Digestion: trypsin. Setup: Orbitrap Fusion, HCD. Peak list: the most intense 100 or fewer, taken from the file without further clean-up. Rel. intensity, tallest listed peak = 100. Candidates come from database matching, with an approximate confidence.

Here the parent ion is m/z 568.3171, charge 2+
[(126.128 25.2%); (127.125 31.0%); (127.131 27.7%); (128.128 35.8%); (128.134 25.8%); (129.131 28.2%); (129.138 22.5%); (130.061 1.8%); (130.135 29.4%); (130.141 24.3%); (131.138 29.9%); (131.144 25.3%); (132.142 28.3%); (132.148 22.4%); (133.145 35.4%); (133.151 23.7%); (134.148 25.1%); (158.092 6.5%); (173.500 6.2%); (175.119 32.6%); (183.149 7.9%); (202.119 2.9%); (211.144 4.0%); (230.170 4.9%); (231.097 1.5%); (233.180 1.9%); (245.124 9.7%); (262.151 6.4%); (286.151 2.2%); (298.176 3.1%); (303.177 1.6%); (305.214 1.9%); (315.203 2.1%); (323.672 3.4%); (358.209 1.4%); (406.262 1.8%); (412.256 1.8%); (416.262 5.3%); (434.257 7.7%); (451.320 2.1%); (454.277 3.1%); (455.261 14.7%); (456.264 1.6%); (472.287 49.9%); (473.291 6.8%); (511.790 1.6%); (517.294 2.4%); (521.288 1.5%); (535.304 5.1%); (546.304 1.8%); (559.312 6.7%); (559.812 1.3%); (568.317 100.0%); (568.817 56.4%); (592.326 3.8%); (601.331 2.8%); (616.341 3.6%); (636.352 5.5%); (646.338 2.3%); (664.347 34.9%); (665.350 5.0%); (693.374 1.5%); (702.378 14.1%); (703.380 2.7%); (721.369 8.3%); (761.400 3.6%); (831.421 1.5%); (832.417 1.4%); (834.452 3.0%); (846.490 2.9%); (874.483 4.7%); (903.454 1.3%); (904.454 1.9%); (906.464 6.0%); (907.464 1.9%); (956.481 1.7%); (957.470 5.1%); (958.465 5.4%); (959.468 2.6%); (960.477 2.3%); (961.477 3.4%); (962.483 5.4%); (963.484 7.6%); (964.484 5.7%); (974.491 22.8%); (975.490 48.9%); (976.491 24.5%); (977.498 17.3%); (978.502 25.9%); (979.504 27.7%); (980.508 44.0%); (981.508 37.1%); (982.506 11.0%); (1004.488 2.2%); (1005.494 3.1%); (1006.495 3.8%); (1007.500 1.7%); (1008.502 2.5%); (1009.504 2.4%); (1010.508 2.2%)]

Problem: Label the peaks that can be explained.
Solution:
| m/z | ion |
|---|---|
| 175.12 | y1+ +R |
| 262.15 | y2+ +S |
| 472.29 | y4+ +PI |
| 601.33 | y5+ +E |
| 702.38 | y6+ +T |
| 434.26 | b1+ +(tmtpro)-E |
| 535.30 | b2+ +T |
| 664.35 | b3+ +E |
| 761.40 | b4+ +P |
| 874.48 | b5+ +I |
| 158.09 | y1-NH3+ |
| 245.12 | y2-NH3+ |
| 358.21 | y3-NH3+ |
| 454.28 | y4-H2O+ |
| 455.26 | y4-NH3+ |
| 517.29 | b2-H2O+ |
| 646.34 | b3-H2O+ |
| 406.26 | a1+ |
| 636.35 | a3+ |
| 846.49 | a5+ |
| 559.31 | prec-H2O++ |
| 568.32 | prec++ |
| 298.18 | internal PIS |
| 305.21 | tag ion |
| 126.13 | tag reporter |
| 127.13 | tag reporter |
| 127.13 | tag reporter |
| 128.13 | tag reporter |
| 128.13 | tag reporter |
| 129.13 | tag reporter |
| 129.14 | tag reporter |
| 130.14 | tag reporter |
| 130.14 | tag reporter |
| 131.14 | tag reporter |
| 131.14 | tag reporter |
| 132.14 | tag reporter |
| 132.15 | tag reporter |
| 133.15 | tag reporter |
| 133.15 | tag reporter |
| 134.15 | tag reporter |
| 456.26 | y4-NH3+ isotope |
| 473.29 | y4+ isotope |
| 559.81 | prec-H2O++ isotope |
| 568.82 | prec++ isotope |
| 665.35 | b3+ isotope |
| 703.38 | y6+ isotope |

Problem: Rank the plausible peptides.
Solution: (tmtpro)-ETEPISR [99%]

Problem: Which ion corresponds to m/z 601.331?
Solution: Ion y5+ is the peak at m/z 601.331: the last 5 residues (EPISR), charge 1+.

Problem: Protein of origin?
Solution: Xaa-Pro aminopeptidase 1 (Xpnpep1, O54975), residues 615 to 621.

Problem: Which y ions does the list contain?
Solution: y1, y2, y4, y5 and y6.

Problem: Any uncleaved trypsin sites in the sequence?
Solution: None.